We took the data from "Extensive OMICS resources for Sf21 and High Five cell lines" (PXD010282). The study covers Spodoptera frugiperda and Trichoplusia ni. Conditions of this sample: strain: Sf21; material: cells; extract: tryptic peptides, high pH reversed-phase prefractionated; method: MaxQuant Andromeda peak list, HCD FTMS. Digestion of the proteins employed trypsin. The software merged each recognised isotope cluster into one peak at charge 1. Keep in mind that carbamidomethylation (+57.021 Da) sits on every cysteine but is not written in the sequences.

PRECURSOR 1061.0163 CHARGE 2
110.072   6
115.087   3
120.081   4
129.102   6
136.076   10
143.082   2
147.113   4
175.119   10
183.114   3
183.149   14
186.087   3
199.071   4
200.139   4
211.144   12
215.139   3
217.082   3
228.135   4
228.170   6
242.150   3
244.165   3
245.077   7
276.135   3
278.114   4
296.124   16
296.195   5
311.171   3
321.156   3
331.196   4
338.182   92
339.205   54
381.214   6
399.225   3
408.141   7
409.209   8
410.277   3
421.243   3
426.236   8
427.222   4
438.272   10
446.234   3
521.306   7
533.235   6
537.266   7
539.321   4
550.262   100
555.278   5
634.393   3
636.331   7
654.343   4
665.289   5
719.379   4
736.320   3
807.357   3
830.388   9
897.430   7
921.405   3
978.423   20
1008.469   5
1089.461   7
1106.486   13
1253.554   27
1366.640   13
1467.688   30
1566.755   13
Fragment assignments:
ion	m/z
y1	175.119
y2	338.182
y4	550.262
y5	665.289
y6	736.320
y7	807.357
y8	921.405
y9	978.423
y10	1106.486
y11	1253.554
y12	1366.640
y13	1467.688
y14	1566.755
b2	217.082
b4	427.222
b5	555.278
b6	654.343
y2-NH3	321.156
y4-NH3	533.235
y10-NH3	1089.461
b2-H2O	199.071
b3-H2O	296.124
b4-H2O	409.209
b5-H2O	537.266
b6-H2O	636.331
a4	399.225
int. AA-CO	115.087
int. AA	143.082
int. PL-CO	183.149
int. QG	186.087
int. QV-CO	200.139
int. PL	211.144
int. TL	215.139
int. QV	228.135
int. LQ	242.150
int. FQ	276.135
int. PLQ	339.205
int. SPLQ	426.236
int. PLQV	438.272
int. LFQG	446.234
int. PLQVT	539.321
F immonium	120.081
Y immonium	136.076
Candidate sequences: {"ESPLQVTLFQGNAADPDYR": 0.99}
Mods: none
Chemical formula: C93H141N25O32
Mass error: +0.3 ppm
Share of listed intensity explained: 84%
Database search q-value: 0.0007
Order not shown by the fragments: E1-S2, P3-L4, P16-D17